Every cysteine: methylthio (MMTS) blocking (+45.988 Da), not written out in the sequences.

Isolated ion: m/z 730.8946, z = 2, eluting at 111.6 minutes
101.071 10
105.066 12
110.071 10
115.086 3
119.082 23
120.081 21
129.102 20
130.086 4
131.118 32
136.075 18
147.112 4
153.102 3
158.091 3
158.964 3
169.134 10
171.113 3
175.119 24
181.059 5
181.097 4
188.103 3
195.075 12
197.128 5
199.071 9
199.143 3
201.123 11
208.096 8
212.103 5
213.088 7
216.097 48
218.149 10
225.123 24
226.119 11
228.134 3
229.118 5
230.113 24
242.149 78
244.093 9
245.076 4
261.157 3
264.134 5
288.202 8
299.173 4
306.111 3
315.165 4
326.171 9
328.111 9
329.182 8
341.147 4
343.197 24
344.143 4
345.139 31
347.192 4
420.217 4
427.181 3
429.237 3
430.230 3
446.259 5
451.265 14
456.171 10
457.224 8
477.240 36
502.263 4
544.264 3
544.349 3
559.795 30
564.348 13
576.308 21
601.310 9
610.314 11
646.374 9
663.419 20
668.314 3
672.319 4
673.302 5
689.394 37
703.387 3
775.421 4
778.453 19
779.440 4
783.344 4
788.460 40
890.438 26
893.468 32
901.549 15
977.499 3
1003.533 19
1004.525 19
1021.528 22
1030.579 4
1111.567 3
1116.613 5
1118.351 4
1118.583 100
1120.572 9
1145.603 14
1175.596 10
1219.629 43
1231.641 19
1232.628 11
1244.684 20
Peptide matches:
* LQTPQDDVLYLR: 90%
Mods: none
Elemental formula: C65H105N17O21
Theoretical neutral mass: 1459.7671 Da
Bonds covered: 9 of 11
Precursor neutral mass: 1459.775 Da
Order taken from the database: L1-Q2
Interpreted peaks: 101.07 -> imm. Q; 136.08 -> imm. Y; 158.09 -> y1-NH3; 175.12 -> y1; 225.12 -> b2-NH3; 242.15 -> b2; 288.20 -> y2; 326.17 -> b3-NH3; 341.15 -> internal PQD; 343.20 -> b3; 451.27 -> y3; 456.17 -> internal PQDD; 502.26 -> y8-H2O++; 559.80 -> y9++; 564.35 -> y4; 601.31 -> y10-H2O++; 610.31 -> y10++; 663.42 -> y5; 893.47 -> y7; 1021.53 -> y8; 1118.58 -> y9; 1219.63 -> y10

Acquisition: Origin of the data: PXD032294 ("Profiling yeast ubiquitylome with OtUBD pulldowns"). The sample material stems from Saccharomyces cerevisiae. Sample details: material: whole cell lysate, affinity pulldown eluate; medium: YPD; time: mid-exponential phase. Proteolytic enzyme: trypsin. The data come from Q Exactive.